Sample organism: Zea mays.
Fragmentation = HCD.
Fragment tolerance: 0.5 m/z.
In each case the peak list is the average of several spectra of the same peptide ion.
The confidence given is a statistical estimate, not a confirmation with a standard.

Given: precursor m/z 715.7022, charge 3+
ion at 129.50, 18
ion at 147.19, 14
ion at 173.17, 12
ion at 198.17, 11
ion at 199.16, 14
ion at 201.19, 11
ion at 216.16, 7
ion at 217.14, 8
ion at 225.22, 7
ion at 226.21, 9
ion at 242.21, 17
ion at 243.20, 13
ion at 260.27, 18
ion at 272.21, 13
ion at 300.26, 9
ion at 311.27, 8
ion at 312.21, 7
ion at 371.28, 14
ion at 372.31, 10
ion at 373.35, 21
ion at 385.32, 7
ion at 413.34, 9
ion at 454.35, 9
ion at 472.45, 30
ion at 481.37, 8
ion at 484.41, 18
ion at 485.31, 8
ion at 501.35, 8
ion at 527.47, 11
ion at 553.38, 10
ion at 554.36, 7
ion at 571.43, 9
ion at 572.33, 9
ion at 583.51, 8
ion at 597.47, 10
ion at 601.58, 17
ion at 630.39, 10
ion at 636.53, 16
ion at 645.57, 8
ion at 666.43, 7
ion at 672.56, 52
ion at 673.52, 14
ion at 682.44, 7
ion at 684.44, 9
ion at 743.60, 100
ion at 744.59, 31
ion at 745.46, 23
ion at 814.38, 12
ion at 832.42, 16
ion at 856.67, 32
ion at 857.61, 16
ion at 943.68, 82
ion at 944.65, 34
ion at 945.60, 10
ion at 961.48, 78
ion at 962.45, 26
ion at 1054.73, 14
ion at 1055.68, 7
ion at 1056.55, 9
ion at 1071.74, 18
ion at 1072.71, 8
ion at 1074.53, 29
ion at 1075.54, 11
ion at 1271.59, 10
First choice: NKEEEDSELQSLAAEVLLK (0.99)
Chemical formula: C91H153N23O36 | Intensity explained: 70% | Residues whose order the peaks leave open: N1-E4, D6-S7, Q10-S11
Ions assigned: 147.19 (y1), 260.27 (y2), 373.35 (y3), 472.45 (y4), 601.58 (y5), 672.56 (y6), 743.60 (y7), 856.67 (y8), 1071.74 (y10), 501.35 (b4), 630.39 (b5), 832.42 (b7), 961.48 (b8), 481.37 (b8^2), 1074.53 (b9), 645.57 (b11^2), 454.35 (y4-H2O), 583.51 (y5-H2O), 1054.73 (y10-NH3), 527.47 (y10-H2O^2), 225.22 (b2-H2O), 226.21 (b2-NH3), 814.38 (b7-H2O), 1056.55 (b9-H2O), 1271.59 (b11-H2O), 636.53 (b11-H2O^2), 242.21 (y2-H2O or b4-H2O^2), 943.68 (y9 or b17^2), 673.52 (y6+i), 744.59 (y7+i), 857.61 (y8+i), 962.45 (b8+i), 1055.68 (y10-NH3+i), 1072.71 (y10+i), 1075.54 (b9+i)